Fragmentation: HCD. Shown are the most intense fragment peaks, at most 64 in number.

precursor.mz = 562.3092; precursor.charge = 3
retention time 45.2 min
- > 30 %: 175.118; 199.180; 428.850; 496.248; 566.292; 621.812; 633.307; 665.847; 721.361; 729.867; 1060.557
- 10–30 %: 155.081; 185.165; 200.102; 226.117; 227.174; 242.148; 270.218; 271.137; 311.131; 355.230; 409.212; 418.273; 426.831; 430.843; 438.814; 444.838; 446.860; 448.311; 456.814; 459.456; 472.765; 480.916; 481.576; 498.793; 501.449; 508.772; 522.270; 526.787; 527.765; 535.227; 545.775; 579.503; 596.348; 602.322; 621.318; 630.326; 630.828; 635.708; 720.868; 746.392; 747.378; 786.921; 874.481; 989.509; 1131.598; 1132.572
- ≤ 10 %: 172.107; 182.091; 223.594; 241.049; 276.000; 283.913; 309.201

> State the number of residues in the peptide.
It has 15 residues.

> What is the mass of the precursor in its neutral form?
Computed: 1683.906 Da. Method: (m/z − 1.00728) × 3.

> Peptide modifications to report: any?
None to report.

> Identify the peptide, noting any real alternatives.
ILQAQAADKIHSSFR - 0.99

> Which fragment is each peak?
{"175.118": "y1", "409.212": "y3", "496.248": "y4", "633.307": "y5", "746.392": "y6", "874.481": "y7", "989.509": "y8", "1060.557": "y9", "1131.598": "y10", "566.292": "y10++", "630.326": "y11++", "665.847": "y12++", "729.867": "y13++", "227.174": "b2", "355.230": "b3", "522.270": "y9-NH3++", "621.318": "y11-H2O++", "621.812": "y11-NH3++", "720.868": "y13-H2O++", "721.361": "y13-NH3++", "747.378": "b14-NH3++", "199.180": "a2", "172.107": "internal QA-CO", "200.102": "internal QA", "242.148": "internal LQ", "271.137": "internal AQA", "630.828": "y11++ iso1"}

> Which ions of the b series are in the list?
b2 and b3.